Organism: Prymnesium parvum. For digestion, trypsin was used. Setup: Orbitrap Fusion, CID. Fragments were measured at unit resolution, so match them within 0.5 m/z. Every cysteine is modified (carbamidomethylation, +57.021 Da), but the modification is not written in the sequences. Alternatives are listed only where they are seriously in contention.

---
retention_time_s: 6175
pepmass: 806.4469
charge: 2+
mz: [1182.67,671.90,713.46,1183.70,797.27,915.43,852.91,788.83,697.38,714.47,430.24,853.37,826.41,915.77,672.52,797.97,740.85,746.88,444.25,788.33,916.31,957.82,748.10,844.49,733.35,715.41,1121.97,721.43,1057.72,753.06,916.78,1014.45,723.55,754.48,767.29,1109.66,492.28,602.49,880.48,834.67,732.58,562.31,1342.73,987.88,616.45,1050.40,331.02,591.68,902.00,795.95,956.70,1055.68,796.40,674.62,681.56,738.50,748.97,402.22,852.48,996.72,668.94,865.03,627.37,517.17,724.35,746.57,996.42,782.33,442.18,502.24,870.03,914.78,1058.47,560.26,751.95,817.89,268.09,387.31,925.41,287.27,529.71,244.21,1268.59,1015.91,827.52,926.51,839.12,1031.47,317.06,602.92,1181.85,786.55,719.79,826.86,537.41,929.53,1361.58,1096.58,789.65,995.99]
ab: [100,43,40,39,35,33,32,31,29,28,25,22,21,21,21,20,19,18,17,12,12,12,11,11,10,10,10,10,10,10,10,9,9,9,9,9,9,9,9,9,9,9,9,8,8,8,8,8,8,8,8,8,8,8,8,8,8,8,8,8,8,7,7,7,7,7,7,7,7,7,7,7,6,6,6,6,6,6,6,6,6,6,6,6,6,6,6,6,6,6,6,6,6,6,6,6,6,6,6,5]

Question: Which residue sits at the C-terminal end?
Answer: Lysine [K].

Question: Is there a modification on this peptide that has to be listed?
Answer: No, none.

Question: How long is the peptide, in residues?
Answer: Residue count: 15.

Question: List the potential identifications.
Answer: LGVCPAVISVVCLPK
Probability correct: 0.99

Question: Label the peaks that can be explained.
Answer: y2 at 244.21; a4 at 402.22; b4 at 430.24; y4 at 517.17; y5 at 616.45; y12++ at 671.90; b7 at 697.38; y6 at 715.41; y13++ at 721.43; p-H2O++ at 797.27; y8 at 915.43; y11 at 1182.67; y11 M+1 at 1183.70; y12 at 1342.73